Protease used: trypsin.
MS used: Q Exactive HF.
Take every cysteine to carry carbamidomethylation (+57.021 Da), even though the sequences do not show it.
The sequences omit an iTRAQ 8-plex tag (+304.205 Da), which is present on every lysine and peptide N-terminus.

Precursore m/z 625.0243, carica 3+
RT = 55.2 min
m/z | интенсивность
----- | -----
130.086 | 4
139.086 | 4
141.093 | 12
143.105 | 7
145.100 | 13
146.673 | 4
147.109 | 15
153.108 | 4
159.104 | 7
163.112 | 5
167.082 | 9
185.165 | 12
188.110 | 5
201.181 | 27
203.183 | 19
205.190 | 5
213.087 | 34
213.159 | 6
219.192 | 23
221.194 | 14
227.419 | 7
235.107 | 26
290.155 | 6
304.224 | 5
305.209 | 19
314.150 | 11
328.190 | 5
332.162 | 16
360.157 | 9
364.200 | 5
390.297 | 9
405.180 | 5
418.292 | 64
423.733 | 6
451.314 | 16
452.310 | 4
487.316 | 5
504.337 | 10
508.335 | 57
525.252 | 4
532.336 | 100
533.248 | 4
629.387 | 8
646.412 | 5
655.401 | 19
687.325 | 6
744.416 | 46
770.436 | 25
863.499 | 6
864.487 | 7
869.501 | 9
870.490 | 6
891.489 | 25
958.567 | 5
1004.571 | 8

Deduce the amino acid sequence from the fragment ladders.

Neutral precursor mass: 1872.051 Da, from m/z 625.0243 at charge 3+.

In the y series, reading runs from the C-terminus and begins at water plus a proton (19.018):
y1 451.314: +432.296 = K(+304.21)
y2 508.335: +57.021 = G
y3 655.401: +147.066 = F
y4 770.436: +115.035 = D
y5 869.501: +99.065 = V
Delta (MH+ - last y): 1003.56 = an unresolved gap

Here is the b series, read from the N-terminus and starting from a proton (1.007):
b1 418.292: +417.285 = L/I with the terminal +304.21
b2 532.336: +114.044 = N
b3 629.387: +97.051 = P
b4 744.416: +115.029 = possibly D
b5 891.489: +147.073 = F
b6 1004.571: +113.082 = L/I

These steps get as far as LNP{115.029}FLVDFGK, leaving the gaps open. Read L as L or I.

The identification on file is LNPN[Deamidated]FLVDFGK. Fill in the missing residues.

115.029 = N[Deamidated] (calculated 115.027)
Whole peptide: calculated 1872.061 Da, measured 1872.051.

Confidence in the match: almost certain, 99%
Fragment annotation:
532.336	b2
418.292	b1
508.335	y2
744.416	b4
213.087	internal-PN[Deamidated]
891.489	b5
770.436	y4
655.401	y3
305.209	whole tag
451.314	y1
185.165	internal-LV-CO
504.337	a2
390.297	a1
869.501	y5
1004.571	b6
629.387	b3
213.159	internal-LV